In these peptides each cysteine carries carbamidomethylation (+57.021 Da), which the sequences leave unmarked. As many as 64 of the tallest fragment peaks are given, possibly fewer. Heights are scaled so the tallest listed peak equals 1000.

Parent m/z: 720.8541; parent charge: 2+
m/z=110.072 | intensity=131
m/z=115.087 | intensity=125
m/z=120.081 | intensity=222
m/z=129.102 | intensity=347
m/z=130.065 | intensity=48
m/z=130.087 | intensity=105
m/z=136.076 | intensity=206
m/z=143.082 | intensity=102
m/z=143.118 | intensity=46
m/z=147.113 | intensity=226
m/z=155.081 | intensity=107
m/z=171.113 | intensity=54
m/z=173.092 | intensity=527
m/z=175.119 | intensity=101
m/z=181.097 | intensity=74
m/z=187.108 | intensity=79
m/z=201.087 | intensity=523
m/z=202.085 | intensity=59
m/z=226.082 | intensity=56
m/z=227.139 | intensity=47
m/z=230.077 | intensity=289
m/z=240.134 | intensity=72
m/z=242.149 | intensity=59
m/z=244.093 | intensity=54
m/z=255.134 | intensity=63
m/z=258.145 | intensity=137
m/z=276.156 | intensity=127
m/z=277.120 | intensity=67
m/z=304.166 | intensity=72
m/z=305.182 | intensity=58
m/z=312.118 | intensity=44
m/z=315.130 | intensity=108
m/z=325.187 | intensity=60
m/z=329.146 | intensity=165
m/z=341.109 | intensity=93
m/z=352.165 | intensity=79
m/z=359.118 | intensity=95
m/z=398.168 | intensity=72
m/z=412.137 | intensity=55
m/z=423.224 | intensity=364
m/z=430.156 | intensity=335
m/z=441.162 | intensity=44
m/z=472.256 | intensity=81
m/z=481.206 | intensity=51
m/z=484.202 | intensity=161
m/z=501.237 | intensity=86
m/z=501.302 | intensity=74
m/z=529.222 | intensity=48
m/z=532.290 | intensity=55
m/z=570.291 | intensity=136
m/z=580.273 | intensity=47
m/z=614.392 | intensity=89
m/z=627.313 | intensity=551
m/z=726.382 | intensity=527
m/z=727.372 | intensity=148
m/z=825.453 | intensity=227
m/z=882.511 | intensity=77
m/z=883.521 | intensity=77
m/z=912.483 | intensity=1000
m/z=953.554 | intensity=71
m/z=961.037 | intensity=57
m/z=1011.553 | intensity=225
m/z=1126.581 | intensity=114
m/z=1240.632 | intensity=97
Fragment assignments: 147.11: y1; 276.16: y2; 423.22: y3; 570.29: y4; 627.31: y5; 726.38: y6; 825.45: y7; 912.48: y8; 1011.55: y9; 1126.58: y10; 1240.63: y11; 201.09: b2; 315.13: b3; 430.16: b4; 529.22: b5; 129.10: y1-H2O; 130.09: y1-NH3; 258.15: y2-H2O; 173.09: a2; 187.11: internal-VS; 226.08: internal-EN-H2O; 230.08: internal-ND; 244.09: internal-EN; 277.12: internal-FE; 304.17: internal-VGF; 329.15: internal-NDV; 341.11: internal-END-H2O; 352.17: internal-GFF; 359.12: internal-END; 481.21: internal-GFFE; 120.08: imm F
Putative peptide: AENDVSVVGFFEK
Probability correct: 0.99
Mods: none; Chemical formula: C65H97N15O22; Monoisotopic mass: 1439.6933 Da; Precursor error: +0.3 ppm; Source protein: Xaa-Pro dipeptidase (GEV33_007111, A0A8J6HBC0); Location: 148-160; Taxon: Tenebrio molitor; Precursor neutral mass: 1439.694 Da; Residues the ladder does not order: A1-E2

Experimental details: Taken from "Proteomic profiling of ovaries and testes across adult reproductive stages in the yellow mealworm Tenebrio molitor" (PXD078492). Organism(s): Tenebrio molitor. Experimental condition: material: ovary; time: 1 days post-eclosion. Protein cleavage by trypsin. Which instrument and fragmentation? Q Exactive HF and HCD.